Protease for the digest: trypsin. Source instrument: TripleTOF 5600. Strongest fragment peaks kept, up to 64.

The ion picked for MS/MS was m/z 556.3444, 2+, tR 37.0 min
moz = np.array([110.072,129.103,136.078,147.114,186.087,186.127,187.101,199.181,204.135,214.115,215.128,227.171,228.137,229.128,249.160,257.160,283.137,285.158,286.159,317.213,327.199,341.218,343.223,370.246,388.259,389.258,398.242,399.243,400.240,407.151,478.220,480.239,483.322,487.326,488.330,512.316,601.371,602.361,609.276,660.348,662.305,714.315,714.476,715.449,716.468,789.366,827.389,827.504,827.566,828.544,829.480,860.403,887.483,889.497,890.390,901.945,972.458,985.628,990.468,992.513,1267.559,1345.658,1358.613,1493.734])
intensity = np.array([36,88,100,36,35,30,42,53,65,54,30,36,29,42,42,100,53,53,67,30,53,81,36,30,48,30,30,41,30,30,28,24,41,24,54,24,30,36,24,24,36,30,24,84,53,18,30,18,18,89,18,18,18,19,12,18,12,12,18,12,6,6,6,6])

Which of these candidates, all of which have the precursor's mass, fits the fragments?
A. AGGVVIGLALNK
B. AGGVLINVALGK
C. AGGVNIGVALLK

The answer is B. Matched fragment ions of the b and y series: 3 for A, 8 for B and 3 for C.

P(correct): 99%
Identified fragments:
* 129.10 = y1-H2O
* 147.11 = y1
* 186.09 = b3
* 204.14 = y2
* 257.16 = a4
* 285.16 = b4
* 370.25 = y4-H2O
* 388.26 = y4
* 398.24 = b5
* 487.33 = y5
* 512.32 = y11-NH3++
* 601.37 = y6